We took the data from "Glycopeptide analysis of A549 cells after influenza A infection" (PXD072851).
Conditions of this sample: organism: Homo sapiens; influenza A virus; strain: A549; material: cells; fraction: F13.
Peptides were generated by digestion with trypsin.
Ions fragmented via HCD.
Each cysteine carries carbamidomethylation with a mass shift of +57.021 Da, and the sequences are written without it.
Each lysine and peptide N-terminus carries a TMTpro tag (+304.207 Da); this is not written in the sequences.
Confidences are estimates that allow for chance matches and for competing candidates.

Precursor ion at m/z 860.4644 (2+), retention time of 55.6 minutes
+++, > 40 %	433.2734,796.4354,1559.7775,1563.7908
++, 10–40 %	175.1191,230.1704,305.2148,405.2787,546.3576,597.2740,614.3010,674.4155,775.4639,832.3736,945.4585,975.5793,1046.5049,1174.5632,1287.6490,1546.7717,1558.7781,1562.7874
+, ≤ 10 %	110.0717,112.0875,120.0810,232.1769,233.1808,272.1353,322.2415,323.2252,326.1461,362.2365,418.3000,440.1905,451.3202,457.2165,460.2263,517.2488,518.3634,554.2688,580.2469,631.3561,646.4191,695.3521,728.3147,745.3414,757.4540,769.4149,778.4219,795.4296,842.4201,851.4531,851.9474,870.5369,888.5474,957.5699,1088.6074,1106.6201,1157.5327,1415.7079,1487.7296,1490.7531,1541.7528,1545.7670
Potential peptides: {"QLQTLSMPGGGGNR": 0.99}
Mods: only the fixed ones | Precursor error: +4.9 ppm | Backbone bonds with an ion: 10 of 13 | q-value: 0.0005 | From protein: Tetratricopeptide repeat protein 7A (TTC7A, Q9ULT0) | Observed mass: 1718.914 Da
Identified fragments: y1 at 175.1191, y5 at 460.2263, y6 at 517.2488, y7 at 614.3010, y8 at 745.3414, y9 at 832.3736, y10 at 945.4585, y11 at 1046.5049, y12 at 1174.5632, y13 at 1287.6490, b1 at 433.2734, b2 at 546.3576, b3 at 674.4155, b4 at 775.4639, b5 at 888.5474, b6 at 975.5793, b7 at 1106.6201, y2-NH3 at 272.1353, y7-NH3 at 597.2740, y8-NH3 at 728.3147, y12-NH3 at 1157.5327, b4-H2O at 757.4540, b5-H2O at 870.5369, b6-H2O at 957.5699, b7-H2O at 1088.6074, a1 at 405.2787, a2 at 518.3634, a3 at 646.4191, precursor-H2O^2+ at 851.4531, precursor-NH3^2+ at 851.9474, internal-PGGGG at 326.1461, internal-PGGGGN at 440.1905, imm. R-NH3 at 112.0875, cleaved tag at 305.2148